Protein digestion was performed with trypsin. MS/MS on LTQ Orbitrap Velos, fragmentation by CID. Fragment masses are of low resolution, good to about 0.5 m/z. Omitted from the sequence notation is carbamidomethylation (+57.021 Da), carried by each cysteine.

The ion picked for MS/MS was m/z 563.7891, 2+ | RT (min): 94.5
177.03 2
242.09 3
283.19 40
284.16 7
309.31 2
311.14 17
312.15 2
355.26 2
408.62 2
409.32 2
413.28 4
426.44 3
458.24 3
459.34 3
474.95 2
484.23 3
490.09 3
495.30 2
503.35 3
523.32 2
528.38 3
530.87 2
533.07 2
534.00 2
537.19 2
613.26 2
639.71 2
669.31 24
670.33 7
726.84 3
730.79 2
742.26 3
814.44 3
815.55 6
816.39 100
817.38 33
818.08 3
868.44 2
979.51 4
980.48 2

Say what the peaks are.
y7 (816.39), a2 (283.19), y7 13C (817.38), y6 (669.31), b2 (311.14), y6 13C (670.33), y8 (979.51), y2 (242.09), y4 (426.44), b3 (458.24), y8 13C (980.48), y3 (355.26)

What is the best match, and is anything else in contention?
FYFENALSK[+8.0142], 99%

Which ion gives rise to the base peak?
m/z 816.39 is due to y7, that is, the last 7 residues (FENALSK), charge 1+.

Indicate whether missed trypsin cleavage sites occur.
No missed cleavages.

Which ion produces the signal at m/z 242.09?
The m/z 242.09 peak is y2, meaning the last 2 residues (SK), charge 1+.